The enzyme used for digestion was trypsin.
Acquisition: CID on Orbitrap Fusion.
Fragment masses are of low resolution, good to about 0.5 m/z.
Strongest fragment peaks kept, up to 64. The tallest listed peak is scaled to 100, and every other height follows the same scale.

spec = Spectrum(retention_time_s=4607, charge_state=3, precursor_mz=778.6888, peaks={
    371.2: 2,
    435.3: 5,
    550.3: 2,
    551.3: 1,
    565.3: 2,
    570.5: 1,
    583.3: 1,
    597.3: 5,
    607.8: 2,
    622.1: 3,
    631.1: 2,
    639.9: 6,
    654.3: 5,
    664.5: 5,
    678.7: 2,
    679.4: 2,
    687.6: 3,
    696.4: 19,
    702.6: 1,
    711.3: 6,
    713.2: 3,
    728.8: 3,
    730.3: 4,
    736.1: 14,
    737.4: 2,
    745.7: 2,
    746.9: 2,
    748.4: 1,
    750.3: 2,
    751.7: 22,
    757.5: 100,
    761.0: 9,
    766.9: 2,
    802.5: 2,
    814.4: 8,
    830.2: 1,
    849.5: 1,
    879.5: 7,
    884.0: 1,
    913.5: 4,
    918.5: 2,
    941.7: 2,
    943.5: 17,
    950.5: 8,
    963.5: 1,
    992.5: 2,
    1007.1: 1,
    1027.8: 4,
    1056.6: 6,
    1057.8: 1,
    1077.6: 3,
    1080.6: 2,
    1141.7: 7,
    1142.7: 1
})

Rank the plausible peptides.
[TMT6plex]-M[Oxidation]AYC[Carbamidomethyl]GDLHNNVTYDLM[Oxidation]R
Conf.: 99%

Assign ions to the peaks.
435.3 y3
597.3 b8^2
639.9 y10^2
654.3 b9^2
696.4 y11^2 or y5-NH3
751.7 b11-H2O^2
761.0 b11^2
814.4 y6
913.5 y7
943.5 b6
950.5 b14^2
1056.6 b7
1141.7 y9
1142.7 y9 13C

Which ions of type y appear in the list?
y3, y6, y7, y9 and y10.

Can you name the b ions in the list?
b6, b7, b8, b9, b11 and b14.

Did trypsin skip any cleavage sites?
None present.

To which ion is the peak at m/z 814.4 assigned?
Peak at m/z 814.4, assigned y6: the last 6 residues (TYDLMR), charge 1+.